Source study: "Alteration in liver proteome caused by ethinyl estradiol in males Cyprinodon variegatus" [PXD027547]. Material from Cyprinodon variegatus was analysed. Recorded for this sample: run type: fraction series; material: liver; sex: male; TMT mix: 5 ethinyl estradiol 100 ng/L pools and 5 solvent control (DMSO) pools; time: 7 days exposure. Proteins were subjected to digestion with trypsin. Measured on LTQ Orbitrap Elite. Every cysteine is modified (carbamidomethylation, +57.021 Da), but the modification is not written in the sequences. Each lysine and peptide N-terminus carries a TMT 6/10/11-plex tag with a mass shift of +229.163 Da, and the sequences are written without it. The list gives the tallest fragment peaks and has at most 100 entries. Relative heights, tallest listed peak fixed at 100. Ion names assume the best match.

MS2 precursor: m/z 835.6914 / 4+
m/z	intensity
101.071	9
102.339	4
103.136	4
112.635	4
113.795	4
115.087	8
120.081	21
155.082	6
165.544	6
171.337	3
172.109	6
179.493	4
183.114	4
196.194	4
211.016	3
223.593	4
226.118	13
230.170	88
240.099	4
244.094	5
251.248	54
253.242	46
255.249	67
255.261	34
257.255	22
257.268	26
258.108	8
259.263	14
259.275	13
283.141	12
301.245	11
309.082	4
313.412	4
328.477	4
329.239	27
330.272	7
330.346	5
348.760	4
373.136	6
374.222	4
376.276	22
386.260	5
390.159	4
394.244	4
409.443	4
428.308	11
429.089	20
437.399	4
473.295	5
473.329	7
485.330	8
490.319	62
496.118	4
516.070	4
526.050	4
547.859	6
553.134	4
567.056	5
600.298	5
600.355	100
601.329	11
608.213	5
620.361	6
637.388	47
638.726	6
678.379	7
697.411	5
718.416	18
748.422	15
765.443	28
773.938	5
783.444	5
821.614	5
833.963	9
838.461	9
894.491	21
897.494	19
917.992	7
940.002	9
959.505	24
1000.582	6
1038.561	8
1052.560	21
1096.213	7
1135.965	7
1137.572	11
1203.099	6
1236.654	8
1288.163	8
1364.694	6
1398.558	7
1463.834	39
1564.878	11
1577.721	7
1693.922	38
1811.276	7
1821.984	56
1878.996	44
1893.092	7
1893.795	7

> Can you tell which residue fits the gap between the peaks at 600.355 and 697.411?
The spacing of 97.056 matches proline (P), whose residue mass is 97.053.

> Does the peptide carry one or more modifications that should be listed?
No reportable modification.

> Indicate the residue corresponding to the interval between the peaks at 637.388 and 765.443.
The gap amounts to 128.055; the matching residue is glutamine (Q) at residue mass 128.059.

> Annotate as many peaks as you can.
y1 376.276; y2 490.319; y3 637.388; y4 765.443; y5 894.491; y7 1137.572; y8 1236.654; y9 1364.694; b1 329.239; b2 428.308; b3 485.330; b4 600.355; b5 697.411; b7 959.505; b9 1463.834; b10 1564.878; b11 1693.922; b12 1821.984; b13 1878.996; b13 2+ 940.002; b15 2+ 1052.560; b19 2+ 1288.163; y2-NH3 473.295; y3-NH3 620.361; y4-NH3 748.422; b10-H2O 2+ 773.938; b11-H2O 2+ 838.461; a1 301.245; int GP 155.082; int PQ 226.118; int EQ-H2O 240.099; int DQ 244.094; int EQ 258.108; int QGP 283.141; int DQE 373.136; Imm-Q 101.071; Imm-F 120.081; intact tag 230.170

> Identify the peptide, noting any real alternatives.
VVGDPFDFKTEQGPQVDQEQFNK (prob. 99%)

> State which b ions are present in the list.
b1, b2, b3, b4, b5, b7, b9, b10, b11, b12, b13, b15 and b19.